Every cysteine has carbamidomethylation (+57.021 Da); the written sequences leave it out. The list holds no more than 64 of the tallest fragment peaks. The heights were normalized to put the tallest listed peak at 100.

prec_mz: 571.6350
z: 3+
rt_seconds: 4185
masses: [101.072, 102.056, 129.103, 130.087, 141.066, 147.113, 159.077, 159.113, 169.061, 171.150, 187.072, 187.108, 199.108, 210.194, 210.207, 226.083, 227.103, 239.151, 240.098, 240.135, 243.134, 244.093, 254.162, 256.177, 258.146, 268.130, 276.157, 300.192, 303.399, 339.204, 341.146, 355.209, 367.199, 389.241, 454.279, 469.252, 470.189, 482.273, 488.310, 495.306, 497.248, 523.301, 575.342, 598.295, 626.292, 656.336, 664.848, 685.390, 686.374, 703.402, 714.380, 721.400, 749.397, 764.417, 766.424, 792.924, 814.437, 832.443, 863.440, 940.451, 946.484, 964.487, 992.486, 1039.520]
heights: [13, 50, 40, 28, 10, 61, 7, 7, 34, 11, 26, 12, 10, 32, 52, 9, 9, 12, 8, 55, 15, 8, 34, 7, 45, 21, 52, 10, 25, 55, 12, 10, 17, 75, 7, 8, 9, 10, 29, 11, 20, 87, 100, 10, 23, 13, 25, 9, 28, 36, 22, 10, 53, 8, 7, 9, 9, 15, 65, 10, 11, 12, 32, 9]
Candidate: EGVVRPENEQSVLEK [secure]
Calculated mass: 1711.8741 Da
Intensity explained: 75%
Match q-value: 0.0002
Neutral mass: 1711.883 Da
Identified fragments: 101.072 is immonium Q, 102.056 is a1, 129.103 is y1-H2O, 130.087 is y1-NH3, 147.113 is y1, 159.077 is a2, 159.113 is internal SV-CO, 169.061 is b2-H2O, 187.072 is b2, 187.108 is internal SV, 199.108 is internal PE-CO, 226.083 is internal EN-H2O, 227.103 is internal PE, 243.134 is internal LE, 244.093 is internal EN, 254.162 is internal RP, 256.177 is internal VR, 258.146 is a3, 268.130 is b3-H2O, 276.157 is y2, 300.192 is internal SVL, 341.146 is internal PEN, 367.199 is b4-H2O, 389.241 is y3, 470.189 is internal PENE, 482.273 is internal VRPE, 488.310 is y4, 497.248 is internal RPEN, 523.301 is b5-H2O, 575.342 is y5, 656.336 is y11-NH3^2, 664.848 is y11^2, 685.390 is y6-H2O, 686.374 is y6-NH3, 703.402 is y6, 714.380 is y12^2, 749.397 is b7-H2O, 814.437 is y7-H2O, 832.443 is y7, 863.440 is b8-H2O, 946.484 is y8, 992.486 is b9-H2O

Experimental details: The sample originates from Drosophila melanogaster. The protein sample was treated with trypsin for digestion. Fragmentation was done with HCD.